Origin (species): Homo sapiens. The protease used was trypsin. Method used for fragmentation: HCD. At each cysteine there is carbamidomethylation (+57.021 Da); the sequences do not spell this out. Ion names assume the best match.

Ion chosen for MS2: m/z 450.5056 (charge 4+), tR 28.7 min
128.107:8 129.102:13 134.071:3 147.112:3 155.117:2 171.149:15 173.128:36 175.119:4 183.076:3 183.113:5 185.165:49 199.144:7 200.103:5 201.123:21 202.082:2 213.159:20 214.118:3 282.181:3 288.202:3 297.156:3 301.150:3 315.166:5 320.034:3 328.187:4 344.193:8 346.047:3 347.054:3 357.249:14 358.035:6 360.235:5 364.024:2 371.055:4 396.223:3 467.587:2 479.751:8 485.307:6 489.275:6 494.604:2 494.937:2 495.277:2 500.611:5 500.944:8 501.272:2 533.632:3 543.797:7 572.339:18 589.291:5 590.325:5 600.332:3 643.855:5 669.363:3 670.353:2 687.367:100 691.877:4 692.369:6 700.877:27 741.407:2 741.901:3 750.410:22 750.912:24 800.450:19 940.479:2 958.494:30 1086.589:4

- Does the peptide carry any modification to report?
  No modifications to list.

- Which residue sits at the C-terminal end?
  Arginine, symbol R.

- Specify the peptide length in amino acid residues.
  Length: 17 residues.

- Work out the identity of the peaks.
  175.119 y1, 360.235 y3, 489.275 y4, 590.325 y5, 344.193 y6++, 958.494 y9, 479.751 y9++, 1086.589 y10, 543.797 y10++, 643.855 y12++, 700.877 y13++, 467.587 y13+++, 750.410 y14++, 500.611 y14+++, 533.632 y15+++, 201.123 b2, 600.332 b6, 669.363 y6-H2O, 670.353 y6-NH3, 940.479 y9-H2O, 691.877 y13-H2O++, 692.369 y13-NH3++, 741.407 y14-H2O++, 741.901 y14-NH3++, 183.113 b2-H2O, 282.181 b3-H2O, 173.128 a2, 572.339 a6, 171.149 internal VV-CO, 199.144 internal VV, 202.082 internal NS, 214.118 internal VN, 297.156 internal NSI-H2O, 301.150 internal VNS, 315.166 internal NSI, 500.944 y14+++ isotope, 750.912 y14++ isotope

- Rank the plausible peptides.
  VTVVNSIKPSSPTEGKR
Assignment confidence: 0.99
Next best: none found

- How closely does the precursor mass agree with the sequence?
  The calculated m/z equals 450.5060; accordingly, the error equals -0.9 ppm.